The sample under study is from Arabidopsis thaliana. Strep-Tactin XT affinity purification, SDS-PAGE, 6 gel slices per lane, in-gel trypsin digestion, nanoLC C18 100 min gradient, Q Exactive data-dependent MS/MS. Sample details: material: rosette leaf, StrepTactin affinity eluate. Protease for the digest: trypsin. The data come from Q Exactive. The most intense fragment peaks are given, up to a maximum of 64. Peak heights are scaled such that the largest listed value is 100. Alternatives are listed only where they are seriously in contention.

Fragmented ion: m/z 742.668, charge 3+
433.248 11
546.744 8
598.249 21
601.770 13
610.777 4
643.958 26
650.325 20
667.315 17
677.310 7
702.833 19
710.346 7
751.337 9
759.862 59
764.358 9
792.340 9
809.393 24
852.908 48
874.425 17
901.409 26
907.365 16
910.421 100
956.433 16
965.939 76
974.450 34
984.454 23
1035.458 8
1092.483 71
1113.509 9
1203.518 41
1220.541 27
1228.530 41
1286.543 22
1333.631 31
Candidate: DYQDSVNALQGKDDEDQSAK
Confidence in the match: 99%
Mods: none; Explained intensity: 76%; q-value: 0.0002; Measured neutral mass: 2224.982 Da
Fragment ions: {"910.421": "y17 2+", "965.939": "y18-NH3 2+", "1092.483": "y10", "759.862": "y14 2+", "852.908": "y16 2+", "1203.518": "y11-NH3", "974.450": "y18 2+", "1333.631": "y12", "1220.541": "y11", "901.409": "y17-H2O 2+", "809.393": "y15 2+", "702.833": "y13 2+", "667.315": "y12 2+", "907.365": "y8", "601.770": "y11-H2O 2+", "433.248": "y4", "751.337": "y14-NH3 2+", "792.340": "y7", "546.744": "y10 2+", "1035.458": "y9", "677.310": "y6", "610.777": "y11 2+"}